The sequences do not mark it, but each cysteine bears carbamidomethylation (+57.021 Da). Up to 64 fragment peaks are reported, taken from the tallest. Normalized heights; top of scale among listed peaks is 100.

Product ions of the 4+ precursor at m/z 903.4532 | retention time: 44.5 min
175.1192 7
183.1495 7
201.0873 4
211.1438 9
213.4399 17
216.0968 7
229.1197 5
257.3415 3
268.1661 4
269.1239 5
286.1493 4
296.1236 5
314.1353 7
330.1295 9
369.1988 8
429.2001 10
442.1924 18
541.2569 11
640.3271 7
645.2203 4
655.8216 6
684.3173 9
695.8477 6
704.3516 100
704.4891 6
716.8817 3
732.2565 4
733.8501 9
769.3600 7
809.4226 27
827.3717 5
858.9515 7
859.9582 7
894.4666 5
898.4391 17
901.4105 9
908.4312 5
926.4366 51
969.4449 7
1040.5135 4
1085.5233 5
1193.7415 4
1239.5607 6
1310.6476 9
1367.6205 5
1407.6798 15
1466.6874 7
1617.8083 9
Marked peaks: y1 = 175.1192; int PL-28 = 183.1495; int EA = 201.0873; int PL = 211.1438; int SQ = 216.0968; int VE = 229.1197; int AVP = 268.1661; b2-17 = 269.1239; b2 = 286.1493; int PES-18 = 296.1236; int PES = 314.1353; int EEA = 330.1295; y3 = 369.1988; int PSEQ = 442.1924; int PSEQV = 541.2569; int PSEQVV = 640.3271; y12^2+ = 655.8216; b12^2+ = 684.3173; y13-17^2+ = 695.8477; y13^2+ = 704.3516; b13^2+ = 733.8501; y15^2+ = 809.4226; b7 = 827.3717; y16^2+ = 858.9515; y17^2+ = 894.4666; a8 = 898.4391; y8 = 901.4105; b8-18 = 908.4312; b8 = 926.4366; y10 = 1085.5233; b11 = 1239.5607; y12 = 1310.6476; b12 = 1367.6205; y13 = 1407.6798; b13 = 1466.6874; y15 = 1617.8083
Proposed peptide: ERPESPMVPSEQVVEEAVPLPPQALTTSQDGHR
How sure: very likely, 90%
Modified residues: none
Chemical formula: C154H248N44O54S
Calculated monoisotopic mass: 3609.7733 Da
Mass error: +2.9 ppm
Backbone bonds with an ion: 15 of 32
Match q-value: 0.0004

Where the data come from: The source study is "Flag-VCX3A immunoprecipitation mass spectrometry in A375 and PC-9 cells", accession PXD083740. This sample is of Homo sapiens origin. Experimental condition: material: nuclear extract; genotype: doxycycline-inducible 3xFlag-VCX3A; extract: anti-Flag immunoprecipitate. Enzyme used for proteolysis: trypsin. Instrument: Q Exactive HF; fragmentation: HCD.